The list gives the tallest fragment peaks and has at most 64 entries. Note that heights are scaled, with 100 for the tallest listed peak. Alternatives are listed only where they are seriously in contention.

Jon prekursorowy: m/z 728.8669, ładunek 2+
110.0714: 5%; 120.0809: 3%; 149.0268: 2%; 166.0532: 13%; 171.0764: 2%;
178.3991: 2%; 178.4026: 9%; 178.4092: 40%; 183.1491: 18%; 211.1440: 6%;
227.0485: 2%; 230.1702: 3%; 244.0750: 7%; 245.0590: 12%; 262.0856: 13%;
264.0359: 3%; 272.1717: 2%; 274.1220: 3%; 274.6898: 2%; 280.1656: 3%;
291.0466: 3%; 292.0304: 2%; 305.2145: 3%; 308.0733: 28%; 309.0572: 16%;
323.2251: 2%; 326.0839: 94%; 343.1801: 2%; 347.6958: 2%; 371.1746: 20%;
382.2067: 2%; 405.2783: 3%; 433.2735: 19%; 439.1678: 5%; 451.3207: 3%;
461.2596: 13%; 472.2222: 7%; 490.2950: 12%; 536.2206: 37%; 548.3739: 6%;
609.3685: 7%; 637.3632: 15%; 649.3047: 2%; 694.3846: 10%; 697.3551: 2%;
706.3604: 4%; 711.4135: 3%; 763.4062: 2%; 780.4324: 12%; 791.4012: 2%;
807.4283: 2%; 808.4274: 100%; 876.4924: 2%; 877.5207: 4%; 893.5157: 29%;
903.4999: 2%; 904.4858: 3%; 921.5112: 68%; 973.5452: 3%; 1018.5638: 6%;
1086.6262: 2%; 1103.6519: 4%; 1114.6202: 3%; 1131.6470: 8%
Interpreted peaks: y1 +M(ox) at 166.0532, y2 +C(cam) at 326.0839, y3 +I at 439.1678, y4 +P at 536.2206, y5 +L at 649.3047, b1 +(tmtpro)-Q at 433.2735, b2 +G at 490.2950, b3 +F at 637.3632, b4 +G at 694.3846, b5 +N at 808.4274, b6 +L at 921.5112, b7 +P at 1018.5638, b8 +I at 1131.6470, y2-CH4SO at 262.0856, y2-H2O at 308.0733, y4-CH4SO at 472.2222, b5-NH3 at 791.4012, b6-H2O at 903.4999, b6-NH3 at 904.4858, b8-NH3 at 1114.6202, a1 at 405.2783, a3 at 609.3685, a5 at 780.4324, a6 at 893.5157, a8 at 1103.6519, internal LP-CO at 183.1491, internal LP at 211.1440, internal IC(cam) at 274.1220, internal PIC(cam) at 371.1746, internal GNLP at 382.2067, immonium F at 120.0809, whole tag at 305.2145
Proposed sequence: (tmtpro)-QGFGNLPIC(cam)M(ox)
P(correct): 99%
Mods: a TMTpro tag on the N-terminus, carbamidomethylation on C9 and oxidation on M10 | Error: +1.2 ppm | Share of listed intensity explained: 77% | Cleavages seen: 9 of 9 | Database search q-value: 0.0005 | Measured neutral mass: 1455.719 Da | Cleavage: one end was not made by the enzyme | Order taken from the database: none

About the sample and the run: The sample was obtained from Homo sapiens. The protease here was trypsin. These are HCD spectra acquired on Orbitrap Fusion Lumos.